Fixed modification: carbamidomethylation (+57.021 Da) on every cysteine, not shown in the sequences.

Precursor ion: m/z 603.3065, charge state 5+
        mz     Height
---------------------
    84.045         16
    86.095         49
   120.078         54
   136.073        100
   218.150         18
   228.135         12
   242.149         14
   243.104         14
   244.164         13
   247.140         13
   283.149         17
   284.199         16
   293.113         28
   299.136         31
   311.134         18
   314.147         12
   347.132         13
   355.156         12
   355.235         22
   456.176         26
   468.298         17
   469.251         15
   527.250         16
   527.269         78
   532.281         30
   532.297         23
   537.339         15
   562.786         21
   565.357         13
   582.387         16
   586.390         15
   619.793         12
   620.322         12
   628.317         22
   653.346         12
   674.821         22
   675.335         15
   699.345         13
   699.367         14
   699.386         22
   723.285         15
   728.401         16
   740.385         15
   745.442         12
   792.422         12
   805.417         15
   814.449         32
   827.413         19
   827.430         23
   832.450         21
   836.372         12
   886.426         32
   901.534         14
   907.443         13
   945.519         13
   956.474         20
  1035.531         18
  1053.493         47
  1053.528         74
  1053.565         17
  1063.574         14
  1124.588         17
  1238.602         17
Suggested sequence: LGLALNYSVFYYEIQNAPEQACHLAK (0.99)
Modified residues: only the fixed ones
Formula: C138H206N34O40S
Error: +3.6 ppm
Share of listed intensity explained: 57%
Bond coverage: 15 of 25
From protein: 14-3-3 protein gamma (YWHAG, P61981)
Location: 173-198
Taxon: Homo sapiens
Precursor neutral mass: 3011.496 Da
Residues the ladder does not order: L1-L3, L5-Y7, V9-Y11, Y12-E13, I14-Q15, H23-L24, A25-K26
Identified fragments:
84.045: immonium E-H2O
86.095: immonium L/I
120.078: immonium F
136.073: immonium Y
218.150: y2+
228.135: int(LN)
284.199: b3+
293.113: int(YE)
314.147: int(QNA)
355.235: b4+
468.298: y4+
527.269: y9++
562.786: y10++
619.793: y11++
628.317: y5+
674.821: y12-H2O++
699.367: y6+
728.401: b7-NH3+
740.385: y13++
745.442: b7+
814.449: b8-H2O+
827.413: y7+
832.450: b8+
886.426: y15++
956.474: y8+
1035.531: y9-H2O+
1053.528: y9+
1238.602: y11+

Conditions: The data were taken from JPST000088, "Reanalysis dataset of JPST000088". The sample material stems from Homo sapiens. Proteins were cut into peptides with trypsin. Instrument: TripleTOF 5600.